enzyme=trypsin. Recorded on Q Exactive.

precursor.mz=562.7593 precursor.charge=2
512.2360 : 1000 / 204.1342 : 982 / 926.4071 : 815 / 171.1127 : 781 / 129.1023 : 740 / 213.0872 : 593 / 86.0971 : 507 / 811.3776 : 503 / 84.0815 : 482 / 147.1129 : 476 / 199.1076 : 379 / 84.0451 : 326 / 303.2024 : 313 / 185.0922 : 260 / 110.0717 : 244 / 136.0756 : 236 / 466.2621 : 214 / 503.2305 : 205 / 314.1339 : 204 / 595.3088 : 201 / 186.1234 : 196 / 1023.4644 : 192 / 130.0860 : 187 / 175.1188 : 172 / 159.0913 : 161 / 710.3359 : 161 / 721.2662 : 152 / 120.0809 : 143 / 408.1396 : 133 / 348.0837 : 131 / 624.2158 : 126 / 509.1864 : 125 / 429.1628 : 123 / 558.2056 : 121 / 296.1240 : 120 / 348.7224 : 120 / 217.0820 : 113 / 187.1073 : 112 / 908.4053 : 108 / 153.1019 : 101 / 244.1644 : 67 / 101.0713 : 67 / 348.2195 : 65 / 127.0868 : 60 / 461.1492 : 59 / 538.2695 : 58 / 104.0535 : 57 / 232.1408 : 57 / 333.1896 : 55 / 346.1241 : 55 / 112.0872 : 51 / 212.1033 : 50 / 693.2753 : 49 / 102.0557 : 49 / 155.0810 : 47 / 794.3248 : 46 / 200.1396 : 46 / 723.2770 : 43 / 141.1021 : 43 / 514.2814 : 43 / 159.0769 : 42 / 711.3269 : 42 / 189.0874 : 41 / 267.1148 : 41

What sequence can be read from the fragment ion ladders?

Precursor m/z = 562.7593, charge = 2+, neutral mass = 1123.504 Da.

From the C-terminus, the y series, with water plus one proton (19.018) as its origin:
y1 147.1129: +128.0951 = K
y2 204.1342: +57.0213 = G
y3 303.2024: +99.0682 = V
y4 466.2621: +163.0597 = Y
y5 595.3088: +129.0467 = E
y6 710.3359: +115.0271 = D
y7 811.3776: +101.0417 = T
y8 926.4071: +115.0295 = D
y9 1023.4644: +97.0573 = P
Subtracting the last y ion from MH+: 101.05 = T

We read the b series from the N-terminus, starting from a proton (1.007):
b2 199.1076: +198.1003 = maybe P + T; order not shown
b3 314.1339: +115.0263 = D

Peptide matched to the spectrum: TPDTDEYVGK, computed mass 1123.503 Da.

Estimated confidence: very strong
Assigned peaks:
* 84.0451 = Imm-E-H2O
* 84.0815 = Imm-K-NH3
* 102.0557 = Imm-E
* 129.1023 = y1-H2O
* 130.0860 = y1-NH3
* 136.0756 = Imm-Y
* 147.1129 = y1
* 171.1127 = a2
* 185.0922 = PD-CO internal
* 186.1234 = y2-H2O
* 187.1073 = y2-NH3
* 189.0874 = DT-CO internal
* 199.1076 = b2
* 204.1342 = y2
* 213.0872 = PD internal
* 217.0820 = DT internal
* 296.1240 = b3-H2O
* 303.2024 = y3
* 314.1339 = b3
* 346.1241 = TDE internal
* 408.1396 = DEY internal
* 429.1628 = PDTD internal
* 461.1492 = DTDE internal
* 466.2621 = y4
* 503.2305 = y9-H2O 2+
* 509.1864 = TDEY internal
* 512.2360 = y9 2+
* 558.2056 = PDTDE internal
* 595.3088 = y5
* 710.3359 = y6
* 721.2662 = PDTDEY internal
* 811.3776 = y7
* 908.4053 = y8-H2O
* 926.4071 = y8
* 1023.4644 = y9